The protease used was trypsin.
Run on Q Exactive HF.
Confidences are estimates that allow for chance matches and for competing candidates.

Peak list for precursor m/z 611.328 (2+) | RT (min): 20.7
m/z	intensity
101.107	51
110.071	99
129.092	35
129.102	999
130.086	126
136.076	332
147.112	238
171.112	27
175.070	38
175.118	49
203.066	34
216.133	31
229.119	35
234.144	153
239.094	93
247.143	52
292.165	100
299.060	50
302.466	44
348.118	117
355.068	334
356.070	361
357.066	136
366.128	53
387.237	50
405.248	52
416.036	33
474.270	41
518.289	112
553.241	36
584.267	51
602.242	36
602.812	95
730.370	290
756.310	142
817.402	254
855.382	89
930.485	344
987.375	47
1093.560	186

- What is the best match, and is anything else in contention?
  1. KYLSPDASNVK, probability 99%

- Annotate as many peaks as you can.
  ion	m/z
a1	101.11
y1-H2O	129.10
y1-NH3	130.09
Y immonium	136.08
y1	147.11
b2	292.17
b3-H2O	387.24
b3	405.25
b4-H2O	474.27
y5	518.29
internal PDASNV	584.27
p-NH3++	602.81
y7	730.37
y8	817.40
y9	930.49